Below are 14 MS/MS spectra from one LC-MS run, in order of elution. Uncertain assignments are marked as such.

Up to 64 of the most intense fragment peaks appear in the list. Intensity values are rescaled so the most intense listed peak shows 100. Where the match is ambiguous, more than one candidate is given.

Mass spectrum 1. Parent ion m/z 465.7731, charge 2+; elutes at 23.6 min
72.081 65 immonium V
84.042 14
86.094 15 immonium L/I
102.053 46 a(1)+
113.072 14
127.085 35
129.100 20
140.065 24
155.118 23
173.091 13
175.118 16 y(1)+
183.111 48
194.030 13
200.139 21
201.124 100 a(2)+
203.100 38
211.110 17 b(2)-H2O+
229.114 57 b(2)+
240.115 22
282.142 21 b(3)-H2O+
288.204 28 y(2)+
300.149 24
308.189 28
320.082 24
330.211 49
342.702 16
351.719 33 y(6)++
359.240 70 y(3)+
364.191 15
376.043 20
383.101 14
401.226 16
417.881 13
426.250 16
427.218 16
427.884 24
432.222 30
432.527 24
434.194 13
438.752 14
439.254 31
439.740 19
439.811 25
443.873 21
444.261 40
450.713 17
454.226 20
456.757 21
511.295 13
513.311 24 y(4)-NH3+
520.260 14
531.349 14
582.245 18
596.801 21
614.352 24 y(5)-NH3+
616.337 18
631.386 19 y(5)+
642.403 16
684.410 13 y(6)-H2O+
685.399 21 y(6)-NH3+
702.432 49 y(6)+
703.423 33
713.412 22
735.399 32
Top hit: EVATK(carb)AIR [probable]
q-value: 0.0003 | Precursor neutral mass: 929.532 Da

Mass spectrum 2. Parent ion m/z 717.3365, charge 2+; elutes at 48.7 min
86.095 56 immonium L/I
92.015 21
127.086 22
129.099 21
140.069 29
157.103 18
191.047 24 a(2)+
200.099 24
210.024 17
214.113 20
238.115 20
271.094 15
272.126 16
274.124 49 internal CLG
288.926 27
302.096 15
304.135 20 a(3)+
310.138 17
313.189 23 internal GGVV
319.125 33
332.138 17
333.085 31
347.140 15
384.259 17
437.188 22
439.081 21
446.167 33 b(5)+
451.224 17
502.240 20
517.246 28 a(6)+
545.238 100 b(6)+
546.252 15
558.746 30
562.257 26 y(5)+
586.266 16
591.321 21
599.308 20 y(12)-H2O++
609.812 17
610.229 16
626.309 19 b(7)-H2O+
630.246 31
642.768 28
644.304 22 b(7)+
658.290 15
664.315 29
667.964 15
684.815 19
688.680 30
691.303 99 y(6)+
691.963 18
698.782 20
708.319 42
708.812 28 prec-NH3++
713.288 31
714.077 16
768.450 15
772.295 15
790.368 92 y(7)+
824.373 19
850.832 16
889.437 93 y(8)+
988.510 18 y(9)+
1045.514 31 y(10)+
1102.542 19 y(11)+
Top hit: DCLGGVVVEGENSR [secure]
Precursor neutral mass: 1432.658 Da

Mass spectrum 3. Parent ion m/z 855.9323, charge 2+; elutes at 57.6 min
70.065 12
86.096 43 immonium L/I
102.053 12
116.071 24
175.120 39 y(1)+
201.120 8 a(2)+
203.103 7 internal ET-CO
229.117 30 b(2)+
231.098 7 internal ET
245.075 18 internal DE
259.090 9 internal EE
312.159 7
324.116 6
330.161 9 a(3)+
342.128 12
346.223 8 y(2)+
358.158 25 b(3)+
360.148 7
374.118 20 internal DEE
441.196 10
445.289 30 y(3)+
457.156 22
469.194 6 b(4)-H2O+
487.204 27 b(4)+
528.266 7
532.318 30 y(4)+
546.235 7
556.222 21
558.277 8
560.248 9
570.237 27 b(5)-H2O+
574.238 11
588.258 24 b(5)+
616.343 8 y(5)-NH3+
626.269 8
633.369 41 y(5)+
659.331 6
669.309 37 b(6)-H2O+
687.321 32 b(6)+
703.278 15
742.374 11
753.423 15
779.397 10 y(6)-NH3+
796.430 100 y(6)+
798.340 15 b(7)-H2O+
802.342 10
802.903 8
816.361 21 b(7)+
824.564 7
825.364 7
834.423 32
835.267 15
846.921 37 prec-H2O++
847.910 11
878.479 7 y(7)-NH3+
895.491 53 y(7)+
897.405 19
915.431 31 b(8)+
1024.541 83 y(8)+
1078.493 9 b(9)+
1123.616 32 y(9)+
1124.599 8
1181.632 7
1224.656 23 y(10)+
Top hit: IDEETVEVYTSVK(carb)R [probable]
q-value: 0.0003 | Precursor neutral mass: 1709.850 Da

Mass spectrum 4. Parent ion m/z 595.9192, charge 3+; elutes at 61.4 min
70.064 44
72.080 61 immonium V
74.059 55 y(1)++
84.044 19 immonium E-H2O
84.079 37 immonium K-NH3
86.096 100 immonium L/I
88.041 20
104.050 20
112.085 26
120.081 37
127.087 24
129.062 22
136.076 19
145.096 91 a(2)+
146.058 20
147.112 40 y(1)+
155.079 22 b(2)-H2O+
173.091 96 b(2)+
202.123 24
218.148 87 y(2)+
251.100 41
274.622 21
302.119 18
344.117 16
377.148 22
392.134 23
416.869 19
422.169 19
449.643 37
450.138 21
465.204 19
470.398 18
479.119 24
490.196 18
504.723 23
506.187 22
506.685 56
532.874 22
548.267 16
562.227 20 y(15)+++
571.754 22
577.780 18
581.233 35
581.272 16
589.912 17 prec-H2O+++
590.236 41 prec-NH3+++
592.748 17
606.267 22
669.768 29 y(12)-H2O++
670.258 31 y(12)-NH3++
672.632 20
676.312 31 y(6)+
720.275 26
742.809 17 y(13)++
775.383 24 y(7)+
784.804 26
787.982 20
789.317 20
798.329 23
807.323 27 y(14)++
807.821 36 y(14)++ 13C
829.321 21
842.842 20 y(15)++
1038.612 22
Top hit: TAEQEADDIVEEAEAK with a calcium ion in place of two protons (+37.947 Da); the site is not settled [uncertain]
Precursor neutral mass: 1784.736 Da

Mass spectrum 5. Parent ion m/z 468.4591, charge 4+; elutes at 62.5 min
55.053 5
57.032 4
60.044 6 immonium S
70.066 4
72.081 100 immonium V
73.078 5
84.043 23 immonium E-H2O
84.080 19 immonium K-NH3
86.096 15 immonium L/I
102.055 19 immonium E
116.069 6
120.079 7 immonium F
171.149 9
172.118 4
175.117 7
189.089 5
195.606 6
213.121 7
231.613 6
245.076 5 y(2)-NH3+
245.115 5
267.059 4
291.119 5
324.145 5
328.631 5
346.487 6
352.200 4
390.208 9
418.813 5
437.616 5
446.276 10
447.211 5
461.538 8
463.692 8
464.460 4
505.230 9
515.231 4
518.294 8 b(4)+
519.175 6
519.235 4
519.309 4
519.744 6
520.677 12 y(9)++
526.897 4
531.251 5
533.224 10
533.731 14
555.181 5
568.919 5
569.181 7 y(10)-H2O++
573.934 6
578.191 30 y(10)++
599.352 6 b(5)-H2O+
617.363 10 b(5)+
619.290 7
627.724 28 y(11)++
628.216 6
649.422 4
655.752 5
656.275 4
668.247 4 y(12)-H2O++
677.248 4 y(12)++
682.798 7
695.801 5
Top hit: KLFEVVDSGGWSEHNE, carrying a potassium ion in place of a proton (+37.956 Da) at an undetermined site [outside chance]
Precursor neutral mass: 1869.807 Da

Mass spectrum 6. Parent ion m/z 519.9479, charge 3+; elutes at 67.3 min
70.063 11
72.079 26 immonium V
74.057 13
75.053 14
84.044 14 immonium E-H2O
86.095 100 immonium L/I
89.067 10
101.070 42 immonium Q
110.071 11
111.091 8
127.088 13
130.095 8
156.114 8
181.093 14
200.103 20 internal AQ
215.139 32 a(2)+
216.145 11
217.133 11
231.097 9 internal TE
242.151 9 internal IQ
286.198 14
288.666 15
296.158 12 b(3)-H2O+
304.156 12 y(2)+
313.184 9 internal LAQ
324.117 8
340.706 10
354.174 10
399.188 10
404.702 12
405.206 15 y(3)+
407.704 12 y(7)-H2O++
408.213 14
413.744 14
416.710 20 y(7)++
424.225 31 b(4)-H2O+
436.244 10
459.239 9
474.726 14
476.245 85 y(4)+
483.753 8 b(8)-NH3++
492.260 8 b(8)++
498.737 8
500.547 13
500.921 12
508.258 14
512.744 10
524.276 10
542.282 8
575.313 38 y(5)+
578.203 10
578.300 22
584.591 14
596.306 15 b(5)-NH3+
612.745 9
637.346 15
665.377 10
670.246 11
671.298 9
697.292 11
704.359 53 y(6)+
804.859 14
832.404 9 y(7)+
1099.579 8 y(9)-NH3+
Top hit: ELAQK(carb)IQEVATER [probable]
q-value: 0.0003 | Precursor neutral mass: 1556.822 Da

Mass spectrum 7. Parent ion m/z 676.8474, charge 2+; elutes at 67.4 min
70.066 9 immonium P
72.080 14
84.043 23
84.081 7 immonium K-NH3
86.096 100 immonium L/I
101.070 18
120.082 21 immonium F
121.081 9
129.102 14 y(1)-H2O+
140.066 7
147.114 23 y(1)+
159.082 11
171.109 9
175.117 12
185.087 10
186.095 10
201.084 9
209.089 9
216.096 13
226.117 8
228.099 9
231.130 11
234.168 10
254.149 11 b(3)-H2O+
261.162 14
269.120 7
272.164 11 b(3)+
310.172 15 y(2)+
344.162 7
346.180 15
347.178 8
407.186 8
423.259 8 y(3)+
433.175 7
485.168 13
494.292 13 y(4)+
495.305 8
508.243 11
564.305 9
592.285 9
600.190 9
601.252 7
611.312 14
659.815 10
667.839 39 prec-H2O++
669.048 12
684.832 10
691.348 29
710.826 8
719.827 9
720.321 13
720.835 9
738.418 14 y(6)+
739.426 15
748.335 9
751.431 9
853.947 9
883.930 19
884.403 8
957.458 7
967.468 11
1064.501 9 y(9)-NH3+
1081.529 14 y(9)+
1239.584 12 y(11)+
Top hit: IGTNDNPFALYK [secure]
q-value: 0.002 | Precursor neutral mass: 1351.680 Da

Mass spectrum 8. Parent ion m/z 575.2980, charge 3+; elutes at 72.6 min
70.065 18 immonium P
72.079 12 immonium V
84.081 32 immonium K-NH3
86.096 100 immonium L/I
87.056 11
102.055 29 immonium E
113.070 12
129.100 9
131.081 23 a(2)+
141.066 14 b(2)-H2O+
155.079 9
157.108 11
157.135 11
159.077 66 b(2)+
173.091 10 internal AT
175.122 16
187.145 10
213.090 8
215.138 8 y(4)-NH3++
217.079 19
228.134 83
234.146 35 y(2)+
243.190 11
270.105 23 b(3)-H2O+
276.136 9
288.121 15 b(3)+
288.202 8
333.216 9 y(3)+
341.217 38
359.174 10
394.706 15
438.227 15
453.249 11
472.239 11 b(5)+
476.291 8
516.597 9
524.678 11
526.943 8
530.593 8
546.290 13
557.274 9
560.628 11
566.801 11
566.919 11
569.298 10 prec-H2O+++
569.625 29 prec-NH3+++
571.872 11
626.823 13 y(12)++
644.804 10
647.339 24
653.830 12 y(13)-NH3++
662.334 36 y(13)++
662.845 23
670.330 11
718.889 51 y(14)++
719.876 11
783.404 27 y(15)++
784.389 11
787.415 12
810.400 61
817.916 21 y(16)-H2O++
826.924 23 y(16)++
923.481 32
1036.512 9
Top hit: ASEIAALATSPDELVSK plus a sodium ion in place of a proton (+21.982 Da), site not determined [outside chance]
Precursor neutral mass: 1722.872 Da

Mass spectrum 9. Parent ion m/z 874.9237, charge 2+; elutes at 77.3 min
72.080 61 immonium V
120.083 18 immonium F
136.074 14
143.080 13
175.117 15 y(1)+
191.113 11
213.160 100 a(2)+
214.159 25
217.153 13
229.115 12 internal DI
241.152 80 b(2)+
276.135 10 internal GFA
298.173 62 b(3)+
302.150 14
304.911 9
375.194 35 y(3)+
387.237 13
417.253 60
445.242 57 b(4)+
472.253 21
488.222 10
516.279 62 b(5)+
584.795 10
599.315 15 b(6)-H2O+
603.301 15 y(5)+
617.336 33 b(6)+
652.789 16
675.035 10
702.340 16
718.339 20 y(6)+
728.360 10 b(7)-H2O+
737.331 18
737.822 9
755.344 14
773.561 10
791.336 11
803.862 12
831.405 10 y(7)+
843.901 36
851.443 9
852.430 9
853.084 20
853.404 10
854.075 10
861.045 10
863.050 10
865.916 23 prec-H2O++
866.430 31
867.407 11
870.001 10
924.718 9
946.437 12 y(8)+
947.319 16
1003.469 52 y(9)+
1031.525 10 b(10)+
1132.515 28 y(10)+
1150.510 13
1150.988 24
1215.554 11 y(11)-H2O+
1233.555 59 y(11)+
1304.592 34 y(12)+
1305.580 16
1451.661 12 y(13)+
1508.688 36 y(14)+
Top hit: (+26)-TLGFATEGDIDEVAER [probable]
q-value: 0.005 | Precursor neutral mass: 1747.833 Da

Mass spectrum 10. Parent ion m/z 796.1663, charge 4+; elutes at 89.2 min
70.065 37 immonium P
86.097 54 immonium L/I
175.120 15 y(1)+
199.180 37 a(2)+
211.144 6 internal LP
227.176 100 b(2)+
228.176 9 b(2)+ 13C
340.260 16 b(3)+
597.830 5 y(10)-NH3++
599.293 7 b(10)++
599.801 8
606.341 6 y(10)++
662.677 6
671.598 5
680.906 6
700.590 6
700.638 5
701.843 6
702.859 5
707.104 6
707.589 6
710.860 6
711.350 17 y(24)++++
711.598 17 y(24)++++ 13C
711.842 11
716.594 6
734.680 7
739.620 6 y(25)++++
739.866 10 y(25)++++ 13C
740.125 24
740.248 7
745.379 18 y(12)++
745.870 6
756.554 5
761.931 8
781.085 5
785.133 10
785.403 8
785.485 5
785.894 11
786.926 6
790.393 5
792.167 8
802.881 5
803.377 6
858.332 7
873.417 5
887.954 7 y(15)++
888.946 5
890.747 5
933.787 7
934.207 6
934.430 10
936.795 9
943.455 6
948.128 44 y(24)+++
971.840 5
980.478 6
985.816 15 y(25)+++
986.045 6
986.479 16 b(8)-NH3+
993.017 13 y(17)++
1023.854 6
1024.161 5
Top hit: ILLPETWQGHPLGLDYDQERPQIATLR with a sodium ion in place of a proton (+21.982 Da); the site is not settled [uncertain]
Precursor neutral mass: 3180.636 Da

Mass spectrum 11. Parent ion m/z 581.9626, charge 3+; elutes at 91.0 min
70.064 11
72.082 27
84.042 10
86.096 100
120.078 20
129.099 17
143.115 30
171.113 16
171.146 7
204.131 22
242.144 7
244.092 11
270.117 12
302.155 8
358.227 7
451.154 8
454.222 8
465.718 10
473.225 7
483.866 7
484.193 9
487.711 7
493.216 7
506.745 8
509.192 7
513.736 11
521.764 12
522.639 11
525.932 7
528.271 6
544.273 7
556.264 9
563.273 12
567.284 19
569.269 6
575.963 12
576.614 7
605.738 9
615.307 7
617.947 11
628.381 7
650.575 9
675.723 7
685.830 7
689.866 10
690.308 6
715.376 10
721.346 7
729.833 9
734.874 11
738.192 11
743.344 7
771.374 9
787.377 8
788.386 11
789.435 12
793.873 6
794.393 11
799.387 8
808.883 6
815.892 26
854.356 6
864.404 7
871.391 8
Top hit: no confident match
Precursor neutral mass: 1742.866 Da

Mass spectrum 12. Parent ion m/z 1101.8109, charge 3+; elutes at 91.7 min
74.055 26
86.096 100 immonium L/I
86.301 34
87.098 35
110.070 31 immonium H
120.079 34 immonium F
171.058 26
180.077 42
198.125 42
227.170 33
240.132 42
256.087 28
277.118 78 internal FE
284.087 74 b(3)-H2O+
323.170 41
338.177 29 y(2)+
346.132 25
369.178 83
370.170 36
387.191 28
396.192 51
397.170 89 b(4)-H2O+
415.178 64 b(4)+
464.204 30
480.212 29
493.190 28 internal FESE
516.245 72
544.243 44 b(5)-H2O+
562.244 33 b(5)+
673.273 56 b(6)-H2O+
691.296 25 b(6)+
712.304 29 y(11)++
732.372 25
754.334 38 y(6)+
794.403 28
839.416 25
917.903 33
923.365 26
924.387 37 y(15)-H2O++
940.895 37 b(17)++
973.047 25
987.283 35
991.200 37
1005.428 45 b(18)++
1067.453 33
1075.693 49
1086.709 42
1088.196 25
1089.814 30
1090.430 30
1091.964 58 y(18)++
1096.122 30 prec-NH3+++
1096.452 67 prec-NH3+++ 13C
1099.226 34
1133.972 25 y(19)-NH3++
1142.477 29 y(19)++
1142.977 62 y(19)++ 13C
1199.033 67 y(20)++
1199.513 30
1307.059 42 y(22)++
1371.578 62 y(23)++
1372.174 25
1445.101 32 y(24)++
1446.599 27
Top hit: EN(deam)GLFESEITSTEGHTFEYTFEETGEYR [probable]
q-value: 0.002 | Precursor neutral mass: 3302.411 Da

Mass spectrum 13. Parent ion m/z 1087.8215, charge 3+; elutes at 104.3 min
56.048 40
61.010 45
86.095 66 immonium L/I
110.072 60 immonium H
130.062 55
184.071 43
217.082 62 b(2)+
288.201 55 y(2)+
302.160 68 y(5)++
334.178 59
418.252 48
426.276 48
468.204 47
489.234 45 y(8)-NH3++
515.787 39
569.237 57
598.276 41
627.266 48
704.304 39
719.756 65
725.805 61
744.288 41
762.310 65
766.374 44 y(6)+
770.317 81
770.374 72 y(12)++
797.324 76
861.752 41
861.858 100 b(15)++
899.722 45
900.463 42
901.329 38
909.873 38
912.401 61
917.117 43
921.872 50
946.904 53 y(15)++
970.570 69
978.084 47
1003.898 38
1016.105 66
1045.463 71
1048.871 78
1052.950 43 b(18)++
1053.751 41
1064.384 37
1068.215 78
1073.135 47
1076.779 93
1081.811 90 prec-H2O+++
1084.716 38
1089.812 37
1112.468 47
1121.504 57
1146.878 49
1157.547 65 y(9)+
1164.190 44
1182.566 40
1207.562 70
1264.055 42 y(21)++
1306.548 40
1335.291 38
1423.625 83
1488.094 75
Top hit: ESLYNQANQIAHDEAPWVYLDYADELR plus a calcium ion in place of two protons (+37.947 Da), site not determined [uncertain]
Precursor neutral mass: 3260.443 Da

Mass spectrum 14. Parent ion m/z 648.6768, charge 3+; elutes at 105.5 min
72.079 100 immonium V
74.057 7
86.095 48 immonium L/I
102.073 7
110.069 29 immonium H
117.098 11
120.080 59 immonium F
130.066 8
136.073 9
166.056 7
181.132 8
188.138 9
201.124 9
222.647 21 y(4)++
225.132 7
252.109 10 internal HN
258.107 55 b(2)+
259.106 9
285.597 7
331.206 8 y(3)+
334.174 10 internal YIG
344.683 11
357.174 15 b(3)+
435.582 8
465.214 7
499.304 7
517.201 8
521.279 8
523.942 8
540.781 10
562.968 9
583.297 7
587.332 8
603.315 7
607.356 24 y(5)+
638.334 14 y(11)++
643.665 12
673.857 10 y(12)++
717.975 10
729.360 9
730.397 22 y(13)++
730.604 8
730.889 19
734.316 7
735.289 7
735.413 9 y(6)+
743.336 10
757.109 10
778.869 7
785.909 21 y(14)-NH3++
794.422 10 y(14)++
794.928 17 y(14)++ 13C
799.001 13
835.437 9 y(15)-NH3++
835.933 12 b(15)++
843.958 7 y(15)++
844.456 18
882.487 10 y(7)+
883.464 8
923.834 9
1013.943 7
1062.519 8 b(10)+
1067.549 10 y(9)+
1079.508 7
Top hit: (carb)-DVVQLAAHNAFQYIGVR [favoured]
Precursor neutral mass: 1943.009 Da

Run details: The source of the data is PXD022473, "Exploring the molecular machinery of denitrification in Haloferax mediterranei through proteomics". The analysed material came from Haloferax mediterranei ATCC 33500. Sample conditions: strain: R-4 (ATCC 33500); material: membrane fraction (detergent micelles); genotype: wild type; treatment: anaerobic with 50 mM nitrate (denitrifying); time: 6 days anaerobic incubation; medium: 20% salt water with 0.5% yeast extract; extract: Triton X-100 solubilised membrane proteins; method: reversed-phase peptide LC, positive ESI QTOF, Auto MS/MS. The protease here was trypsin. The data were collected using CID fragmentation.